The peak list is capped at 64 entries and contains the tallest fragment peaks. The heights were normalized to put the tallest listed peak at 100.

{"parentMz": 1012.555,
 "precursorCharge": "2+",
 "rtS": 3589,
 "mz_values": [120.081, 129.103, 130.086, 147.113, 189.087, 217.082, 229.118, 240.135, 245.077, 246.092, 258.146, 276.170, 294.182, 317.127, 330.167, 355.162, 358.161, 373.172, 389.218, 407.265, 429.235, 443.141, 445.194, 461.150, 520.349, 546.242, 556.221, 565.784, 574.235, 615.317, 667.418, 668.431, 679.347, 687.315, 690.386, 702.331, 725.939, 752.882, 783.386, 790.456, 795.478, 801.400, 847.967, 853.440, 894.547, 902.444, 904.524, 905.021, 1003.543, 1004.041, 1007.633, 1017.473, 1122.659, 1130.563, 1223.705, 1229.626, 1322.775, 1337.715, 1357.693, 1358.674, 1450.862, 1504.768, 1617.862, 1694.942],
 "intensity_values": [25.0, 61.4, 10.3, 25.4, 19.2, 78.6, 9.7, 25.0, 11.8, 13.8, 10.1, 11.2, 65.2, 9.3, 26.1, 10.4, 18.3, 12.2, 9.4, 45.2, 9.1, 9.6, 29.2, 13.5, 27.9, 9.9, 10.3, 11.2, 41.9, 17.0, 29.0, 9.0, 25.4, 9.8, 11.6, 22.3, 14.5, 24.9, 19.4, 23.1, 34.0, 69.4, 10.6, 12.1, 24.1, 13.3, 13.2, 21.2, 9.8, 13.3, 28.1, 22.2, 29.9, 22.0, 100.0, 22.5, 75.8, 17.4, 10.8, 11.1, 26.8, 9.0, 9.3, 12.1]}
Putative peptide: SEIDEKVTDLVQFLLFK 0.99
Mods: none
Molecular formula: C94H150N20O29
Calculated monoisotopic mass: 2023.0878 Da
Bonds covered: 15 of 16
Organism: Homo sapiens
Annotation:
| m/z | ion |
|---|---|
| 120.081 | imm F |
| 129.103 | y1-H2O |
| 130.086 | y1-NH3 |
| 147.113 | y1 |
| 189.087 | a2 |
| 217.082 | b2 |
| 229.118 | ID internal |
| 240.135 | EK-H2O internal |
| 245.077 | DE internal |
| 258.146 | EK internal |
| 276.170 | y2-H2O |
| 294.182 | y2 |
| 330.167 | b3 |
| 355.162 | DEK-H2O internal |
| 358.161 | EID internal |
| 373.172 | DEK internal |
| 389.218 | QFL internal |
| 407.265 | y3 |
| 429.235 | VTDL internal |
| 445.194 | b4 |
| 520.349 | y4 |
| 546.242 | a5 |
| 556.221 | b5-H2O |
| 565.784 | b10++ |
| 574.235 | b5 |
| 615.317 | b11++ |
| 667.418 | y5 |
| 679.347 | b12++ |
| 702.331 | b6 |
| 725.939 | y12++ |
| 752.882 | b13++ |
| 783.386 | b7-H2O |
| 790.456 | y13++ |
| 795.478 | y6 |
| 801.400 | b7 |
| 847.967 | y14++ |
| 894.547 | y7 |
| 902.444 | b8 |
| 904.524 | y15++ |
| 905.021 | y15++ M+1 |
| 1003.543 | p-H2O++ |
| 1004.041 | p-NH3++ |
| 1007.633 | y8 |
| 1017.473 | b9 |
| 1122.659 | y9 |
| 1130.563 | b10 |
| 1223.705 | y10 |
| 1229.626 | b11 |
| 1322.775 | y11 |
| 1357.693 | b12 |
| 1450.862 | y12 |
| 1504.768 | b13 |
| 1694.942 | y14 |

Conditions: Taxon: Homo sapiens. Digestion of the proteins employed trypsin. Fragmentation was carried out by HCD.